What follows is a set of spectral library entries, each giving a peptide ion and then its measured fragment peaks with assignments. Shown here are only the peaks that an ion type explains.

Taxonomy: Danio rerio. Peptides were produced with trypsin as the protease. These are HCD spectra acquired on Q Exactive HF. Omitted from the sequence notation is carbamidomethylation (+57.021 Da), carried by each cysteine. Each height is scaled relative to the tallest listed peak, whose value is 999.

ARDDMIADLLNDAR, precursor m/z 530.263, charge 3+
246.156 842 y2
458.199 367 b4
475.224 889 y4
588.309 990 y5
589.236 722 b5
701.398 251 y6
702.321 408 b6
816.421 524 y7
887.460 256 y8
888.388 999 b8
1001.482 317 b9
Confidence: 99%

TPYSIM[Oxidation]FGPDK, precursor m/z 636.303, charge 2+
147.113 545 y1
171.112 907 a2
199.107 290 b2
416.216 381 y4
585.779 801 y10^2
846.432 410 y8-CH4SO
910.429 999 y8
1009.502 307 y9-CH4SO
1073.495 810 y9
Confidence: 99%